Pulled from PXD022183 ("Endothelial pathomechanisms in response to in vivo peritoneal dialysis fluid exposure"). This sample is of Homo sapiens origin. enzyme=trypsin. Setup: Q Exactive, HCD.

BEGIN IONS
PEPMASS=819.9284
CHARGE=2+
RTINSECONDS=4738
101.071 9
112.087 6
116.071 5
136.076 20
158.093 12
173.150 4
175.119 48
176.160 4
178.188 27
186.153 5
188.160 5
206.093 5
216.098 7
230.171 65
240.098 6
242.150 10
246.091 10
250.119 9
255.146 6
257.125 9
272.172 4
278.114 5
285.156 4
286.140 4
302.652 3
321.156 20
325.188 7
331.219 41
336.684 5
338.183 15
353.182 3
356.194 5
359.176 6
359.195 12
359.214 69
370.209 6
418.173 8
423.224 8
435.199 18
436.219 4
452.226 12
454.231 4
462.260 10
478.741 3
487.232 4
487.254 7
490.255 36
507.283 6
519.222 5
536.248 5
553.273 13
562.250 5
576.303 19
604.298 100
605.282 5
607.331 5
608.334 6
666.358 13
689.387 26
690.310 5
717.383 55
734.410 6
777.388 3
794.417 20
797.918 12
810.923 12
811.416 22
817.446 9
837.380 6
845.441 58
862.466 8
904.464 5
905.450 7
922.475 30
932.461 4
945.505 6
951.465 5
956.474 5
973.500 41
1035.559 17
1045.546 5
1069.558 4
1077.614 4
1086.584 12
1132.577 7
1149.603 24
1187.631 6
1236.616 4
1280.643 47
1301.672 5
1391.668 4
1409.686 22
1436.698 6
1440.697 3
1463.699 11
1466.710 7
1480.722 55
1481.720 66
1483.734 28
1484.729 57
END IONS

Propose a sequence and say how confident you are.
(tmt)-EMNIQQLTNYR, probability 99%

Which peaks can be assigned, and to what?
175.119 y1, 338.183 y2, 452.226 y3, 553.273 y4, 666.358 y5, 794.417 y6, 922.475 y7, 1035.559 y8, 1149.603 y9, 1280.643 y10, 359.214 b1, 490.255 b2, 604.298 b3, 717.383 b4, 845.441 b5, 973.500 b6, 1086.584 b7, 1187.631 b8, 1301.672 b9, 158.093 y1-NH3, 321.156 y2-NH3, 435.199 y3-NH3, 536.248 y4-NH3, 777.388 y6-NH3, 904.464 y7-H2O, 905.450 y7-NH3, 1132.577 y9-NH3, 956.474 b6-NH3, 1069.558 b7-NH3, 331.219 a1, 462.260 a2, 576.303 a3, 689.387 a4, 817.446 a5, 945.505 a6, 810.923 p-H2O(2+), 811.416 p-NH3(2+), 216.098 internal TN, 242.150 internal IQ, 246.091 internal MN, 250.119 internal NY-CO, 257.125 internal QQ, 278.114 internal NY, 356.194 internal NIQ, 359.176 internal MNI, 370.209 internal IQQ, 487.232 internal MNIQ, 101.071 imm. Q, 112.087 imm. R-NH3, 136.076 imm. Y, 230.171 whole tag

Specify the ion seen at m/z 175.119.
The signal at m/z 175.119 is annotated y1: the last residue (R), charge 1+.

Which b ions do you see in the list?
b1, b2, b3, b4, b5, b6, b7, b8 and b9.